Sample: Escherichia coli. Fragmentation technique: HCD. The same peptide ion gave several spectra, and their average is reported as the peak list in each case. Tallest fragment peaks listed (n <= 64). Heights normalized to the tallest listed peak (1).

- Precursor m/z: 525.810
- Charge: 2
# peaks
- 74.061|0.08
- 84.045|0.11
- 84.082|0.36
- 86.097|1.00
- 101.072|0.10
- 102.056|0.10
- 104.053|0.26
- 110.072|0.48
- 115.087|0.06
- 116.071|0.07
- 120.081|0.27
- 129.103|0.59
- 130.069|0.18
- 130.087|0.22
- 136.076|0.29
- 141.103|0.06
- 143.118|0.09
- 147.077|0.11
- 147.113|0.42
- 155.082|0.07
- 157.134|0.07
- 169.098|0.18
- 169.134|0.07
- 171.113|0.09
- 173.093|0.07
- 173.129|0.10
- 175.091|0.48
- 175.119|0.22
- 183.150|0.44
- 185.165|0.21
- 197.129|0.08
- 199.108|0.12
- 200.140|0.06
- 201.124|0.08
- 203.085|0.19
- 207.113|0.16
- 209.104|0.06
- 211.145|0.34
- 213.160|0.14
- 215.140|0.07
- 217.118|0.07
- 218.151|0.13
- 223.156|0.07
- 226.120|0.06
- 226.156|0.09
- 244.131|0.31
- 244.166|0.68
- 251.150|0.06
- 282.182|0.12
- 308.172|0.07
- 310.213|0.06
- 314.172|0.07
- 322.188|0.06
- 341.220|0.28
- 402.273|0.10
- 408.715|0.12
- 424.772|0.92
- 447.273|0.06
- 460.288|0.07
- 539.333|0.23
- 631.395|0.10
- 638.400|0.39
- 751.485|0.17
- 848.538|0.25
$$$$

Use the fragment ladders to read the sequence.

The precursor's neutral mass is 1049.605 Da, given m/z 525.810 and charge 2+.

y ions, from the C-terminus, starting at water plus a proton (19.018):
y1 147.113: +128.095 = K
y2 218.151: +71.038 = A
y4 402.273: +184.122 = a gap, perhaps A + L/I
y5 539.333: +137.060 = H
y6 638.400: +99.067 = V
y7 751.485: +113.085 = L/I
y8 848.538: +97.053 = P
From the final y ion to the whole peptide (MH+): 202.07 = a gap, perhaps A + M, or C + V, or D + S

Together the steps give [202.07]PLVH[184.122]AK, with each open stretch written as its mass. L is written for L/I.

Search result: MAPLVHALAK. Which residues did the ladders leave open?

- MA: calculated 202.078, observed 202.07
- AL: calculated 184.121, observed 184.122
Total: 1049.606 Da calculated, 1049.605 Da from the precursor.

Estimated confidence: high
Explained peaks: imm(K-NH3) at 84.082; imm(L/I) at 86.097; imm(M) at 104.053; imm(H) at 110.072; y(1)-H2O+ at 129.103; y(1)-NH3+ at 130.087; int AP-CO at 141.103; y(1)+ at 147.113; int AP at 169.098; a(2)+ at 175.091; int PL-CO at 183.150; int LV-CO at 185.165; y(2)-H2O+ at 200.140; y(2)-NH3+ at 201.124; b(2)+ at 203.085; int HA at 209.104; int PL at 211.145; int LV at 213.160; y(2)+ at 218.151; int APL at 282.182; int VHA at 308.172; int PLV at 310.213; int HAL at 322.188; y(4)+ at 402.273; y(8)++ at 424.772; int PLVH at 447.273; y(9)++ at 460.288; y(5)+ at 539.333; int PLVHAL at 631.395; y(6)+ at 638.400; y(7)+ at 751.485; y(8)+ at 848.538